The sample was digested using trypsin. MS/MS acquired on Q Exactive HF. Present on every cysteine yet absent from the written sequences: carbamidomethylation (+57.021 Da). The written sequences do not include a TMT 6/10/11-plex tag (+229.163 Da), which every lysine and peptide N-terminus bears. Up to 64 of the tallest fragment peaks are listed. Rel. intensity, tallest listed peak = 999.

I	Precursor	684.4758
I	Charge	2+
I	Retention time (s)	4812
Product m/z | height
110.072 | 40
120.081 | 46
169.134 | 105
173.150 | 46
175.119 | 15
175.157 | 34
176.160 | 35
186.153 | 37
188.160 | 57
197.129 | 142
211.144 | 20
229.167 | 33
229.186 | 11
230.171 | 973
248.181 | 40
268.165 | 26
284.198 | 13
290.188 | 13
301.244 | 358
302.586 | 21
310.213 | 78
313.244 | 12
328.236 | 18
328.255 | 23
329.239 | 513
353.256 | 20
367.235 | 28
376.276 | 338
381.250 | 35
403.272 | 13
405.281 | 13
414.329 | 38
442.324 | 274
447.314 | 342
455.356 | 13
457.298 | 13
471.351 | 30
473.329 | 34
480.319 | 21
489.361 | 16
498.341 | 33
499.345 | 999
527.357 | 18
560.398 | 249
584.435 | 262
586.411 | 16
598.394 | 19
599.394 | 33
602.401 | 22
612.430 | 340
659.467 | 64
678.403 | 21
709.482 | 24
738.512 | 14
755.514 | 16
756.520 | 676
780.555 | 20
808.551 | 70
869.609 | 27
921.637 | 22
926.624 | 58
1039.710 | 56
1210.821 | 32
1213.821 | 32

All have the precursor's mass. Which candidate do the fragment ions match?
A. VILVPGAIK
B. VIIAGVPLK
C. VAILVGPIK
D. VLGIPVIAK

D = VLGIPVIAK.

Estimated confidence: 0.99
Assigned peaks:
mz,ion
499.35,b3
230.17,tag ion
756.52,y5
329.24,b1
301.24,a1
447.31,y2
612.43,b4
376.28,y1
442.32,b2
584.44,a4
560.40,y3
197.13,internal PV
169.13,internal PV-CO
310.21,internal IPV
808.55,b6
659.47,y4
926.62,y7
1039.71,y8
414.33,a2
381.25,internal LGIP
471.35,a3
367.24,internal GIPV
869.61,y6
268.17,internal GIP
709.48,b5
921.64,b7
780.56,a6
211.14,internal IP
284.20,internal LGI